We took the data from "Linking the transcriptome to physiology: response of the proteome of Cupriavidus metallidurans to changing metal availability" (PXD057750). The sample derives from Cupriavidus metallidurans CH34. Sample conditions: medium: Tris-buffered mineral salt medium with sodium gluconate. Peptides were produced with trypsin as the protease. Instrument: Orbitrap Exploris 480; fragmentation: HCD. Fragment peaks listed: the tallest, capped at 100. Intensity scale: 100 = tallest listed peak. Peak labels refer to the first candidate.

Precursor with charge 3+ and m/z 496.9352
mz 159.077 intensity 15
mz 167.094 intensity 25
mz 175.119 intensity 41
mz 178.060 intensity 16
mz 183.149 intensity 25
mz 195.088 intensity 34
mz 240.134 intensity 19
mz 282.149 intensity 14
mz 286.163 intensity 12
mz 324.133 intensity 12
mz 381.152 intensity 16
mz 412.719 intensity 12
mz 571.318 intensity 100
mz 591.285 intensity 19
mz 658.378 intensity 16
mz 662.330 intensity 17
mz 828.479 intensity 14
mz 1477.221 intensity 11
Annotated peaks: 175.119 (y1); 571.318 (y5); 286.163 (y5^2+); 195.088 (b2); 324.133 (b3); 381.152 (b4); 591.285 (b6); 662.330 (b7); 167.094 (a2)
Suggested sequence: GHEGPIAQKPLADR, probability 0.99
Theoretical neutral mass: 1487.7845 Da
Error: -0.5 ppm
Share of listed intensity explained: 66%
Bond coverage: 7 of 13
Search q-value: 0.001
Measured neutral mass: 1487.784 Da
Specificity: one end was not made by the enzyme